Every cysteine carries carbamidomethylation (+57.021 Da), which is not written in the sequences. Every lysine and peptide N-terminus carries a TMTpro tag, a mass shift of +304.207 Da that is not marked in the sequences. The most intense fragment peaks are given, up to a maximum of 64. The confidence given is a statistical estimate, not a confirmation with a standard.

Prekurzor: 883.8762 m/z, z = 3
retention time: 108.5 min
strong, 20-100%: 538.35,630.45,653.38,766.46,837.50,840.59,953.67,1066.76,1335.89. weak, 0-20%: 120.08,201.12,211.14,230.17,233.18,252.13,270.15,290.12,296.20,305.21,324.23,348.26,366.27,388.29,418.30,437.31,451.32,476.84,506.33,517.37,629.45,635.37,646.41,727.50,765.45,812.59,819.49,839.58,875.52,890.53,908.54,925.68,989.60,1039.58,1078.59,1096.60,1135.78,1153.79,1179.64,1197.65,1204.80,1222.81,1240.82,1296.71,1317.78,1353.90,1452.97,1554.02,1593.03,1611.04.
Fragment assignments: {"201.12": "int. IS", "211.14": "int. LP", "290.12": "int. TGM", "305.21": "tag ion", "324.23": "int. LPL", "418.30": "b1", "437.31": "int. LPLI", "451.32": "y1", "517.37": "b2", "538.35": "y2", "630.45": "b3", "635.37": "y3-H2O", "653.38": "y3", "727.50": "b4", "766.46": "y4", "812.59": "a5", "819.49": "y5-H2O", "837.50": "y5", "840.59": "b5", "890.53": "y6-H2O", "908.54": "y6", "925.68": "a6", "953.67": "b6", "1039.58": "y7", "1066.76": "b7", "1078.59": "y8-H2O", "1096.60": "y8", "1135.78": "b8-H2O", "1153.79": "b8", "1179.64": "y9-H2O", "1197.65": "y9", "1222.81": "b9-H2O", "1240.82": "b9", "1296.71": "y10", "1335.89": "b10-H2O", "1353.90": "b10", "1452.97": "b11", "1554.02": "b12", "1593.03": "b13-H2O", "1611.04": "b13"}
Proposed peptide: LVLPLIISSLVTGMAALDSK
Chance of being right: 0.99
PTMs: only the fixed ones | Molecular formula: C109[13C]14H215N23[15N]4O33S | Intensity explained: 92% | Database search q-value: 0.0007 | Termini: one end was not made by the enzyme

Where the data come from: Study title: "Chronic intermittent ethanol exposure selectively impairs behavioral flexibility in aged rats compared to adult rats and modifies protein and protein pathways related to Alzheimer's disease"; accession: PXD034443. Sample origin: Rattus norvegicus. Sample conditions: material: hippocampus; time: aged (70 weeks old at start); tmt mix: ethanol gavage and water gavage rats; fraction: 21. Digestion was done with trypsin. MS instrument: Q Exactive HF.